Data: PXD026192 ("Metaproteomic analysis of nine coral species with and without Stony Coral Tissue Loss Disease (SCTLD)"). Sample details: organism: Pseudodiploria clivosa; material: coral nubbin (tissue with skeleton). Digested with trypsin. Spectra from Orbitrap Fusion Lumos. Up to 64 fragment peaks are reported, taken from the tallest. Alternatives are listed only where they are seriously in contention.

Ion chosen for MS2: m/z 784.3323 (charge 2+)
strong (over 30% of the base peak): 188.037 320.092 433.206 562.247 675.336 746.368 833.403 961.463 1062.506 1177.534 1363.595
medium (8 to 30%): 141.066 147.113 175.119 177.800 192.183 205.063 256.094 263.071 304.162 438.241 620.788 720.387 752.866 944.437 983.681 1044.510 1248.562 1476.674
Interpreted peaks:
* 175.119 = y1
* 304.162 = y2
* 433.206 = y3
* 562.247 = y4
* 675.336 = y5
* 746.368 = y6
* 833.403 = y7
* 961.463 = y8
* 1062.506 = y9
* 1177.534 = y10
* 1248.562 = y11
* 1363.595 = y12
* 205.063 = b2
* 320.092 = b3
* 944.437 = y8-NH3
* 141.066 = b2-CH4SO
* 256.094 = b3-CH4SO
* 263.071 = internal M(ox)D
ID: GM(ox)DAN(deam)TQSALEEER
Match probability: 0.99
Lower-ranked matches: none found
Molecular formula: C60H98N18O29S; Theoretical neutral mass: 1566.6468 Da; Share of listed intensity explained: 80%; Bond coverage: 12 of 13; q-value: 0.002; Precursor neutral mass: 1566.650 Da; Order taken from the database: G1-M2